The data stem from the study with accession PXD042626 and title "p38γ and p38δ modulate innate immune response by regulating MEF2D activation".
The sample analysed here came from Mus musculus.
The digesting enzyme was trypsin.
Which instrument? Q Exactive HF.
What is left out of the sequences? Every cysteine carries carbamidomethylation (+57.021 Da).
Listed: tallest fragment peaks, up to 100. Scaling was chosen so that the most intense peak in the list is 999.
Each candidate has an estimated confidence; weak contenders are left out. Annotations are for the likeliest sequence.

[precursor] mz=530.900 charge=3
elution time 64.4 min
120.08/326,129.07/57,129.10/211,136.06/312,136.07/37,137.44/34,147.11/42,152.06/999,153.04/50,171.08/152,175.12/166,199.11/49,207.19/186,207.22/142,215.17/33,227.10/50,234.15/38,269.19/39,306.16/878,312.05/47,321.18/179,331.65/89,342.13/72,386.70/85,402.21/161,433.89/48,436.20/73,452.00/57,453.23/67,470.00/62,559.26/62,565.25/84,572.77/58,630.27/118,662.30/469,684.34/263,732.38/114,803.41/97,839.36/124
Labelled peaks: 120.08: Imm-F, 129.10: y1-18, 147.11: y1, 234.15: y2, 321.18: y3, 331.65: y6(2+), 342.13: internal PED, 402.21: b4, 436.20: y4, 565.25: y5, 662.30: y6, 684.34: b8-98
Sequences that fit:
  ASSRVS[Phospho]GGFPEDSSK, probability 70%
  ASS[Phospho]RVSGGFPEDSSK, probability 15%
  AS[Phospho]SRVSGGFPEDSSK, probability 10%
Positional isomers that this scan does not fully resolve.
Protein match: Syntaxin-7 (Stx7, O70439) | Protein positions: 124-138 | Organism: Mus musculus